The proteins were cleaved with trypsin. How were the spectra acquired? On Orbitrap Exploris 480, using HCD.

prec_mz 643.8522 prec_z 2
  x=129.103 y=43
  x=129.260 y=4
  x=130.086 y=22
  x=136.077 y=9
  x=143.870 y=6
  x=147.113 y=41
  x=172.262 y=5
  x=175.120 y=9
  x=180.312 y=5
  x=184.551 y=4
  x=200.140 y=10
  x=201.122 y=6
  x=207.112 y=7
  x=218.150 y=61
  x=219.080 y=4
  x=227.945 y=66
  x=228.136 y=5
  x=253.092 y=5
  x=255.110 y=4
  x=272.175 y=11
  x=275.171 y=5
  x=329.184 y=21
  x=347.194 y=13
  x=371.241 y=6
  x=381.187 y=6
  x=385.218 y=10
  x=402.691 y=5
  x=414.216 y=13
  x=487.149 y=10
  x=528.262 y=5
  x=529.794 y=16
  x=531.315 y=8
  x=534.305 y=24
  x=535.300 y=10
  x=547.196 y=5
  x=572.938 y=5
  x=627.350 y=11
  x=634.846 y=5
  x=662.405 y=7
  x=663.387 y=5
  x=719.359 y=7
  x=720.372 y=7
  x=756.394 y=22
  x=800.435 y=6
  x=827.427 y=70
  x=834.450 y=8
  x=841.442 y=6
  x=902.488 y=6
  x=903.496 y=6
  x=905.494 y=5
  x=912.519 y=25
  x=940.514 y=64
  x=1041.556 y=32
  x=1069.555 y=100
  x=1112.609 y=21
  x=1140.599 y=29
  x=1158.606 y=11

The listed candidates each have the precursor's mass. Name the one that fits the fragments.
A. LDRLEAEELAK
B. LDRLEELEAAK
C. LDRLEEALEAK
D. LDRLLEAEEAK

Chosen: C (LDRLEEALEAK).

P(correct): 0.99
Ion assignments: 129.103 [y1-H2O], 130.086 [y1-NH3], 147.113 [y1], 200.140 [y2-H2O], 201.122 [a2], 218.150 [y2], 329.184 [y3-H2O], 347.194 [y3], 385.218 [b3], 414.216 [b7++], 529.794 [y9++], 531.315 [y5], 627.350 [b5], 634.846 [prec-H2O++], 756.394 [b6], 827.427 [b7], 902.488 [y8], 903.496 [y8 iso1], 912.519 [a8], 940.514 [b8], 1041.556 [y9-NH3], 1069.555 [b9], 1140.599 [b10]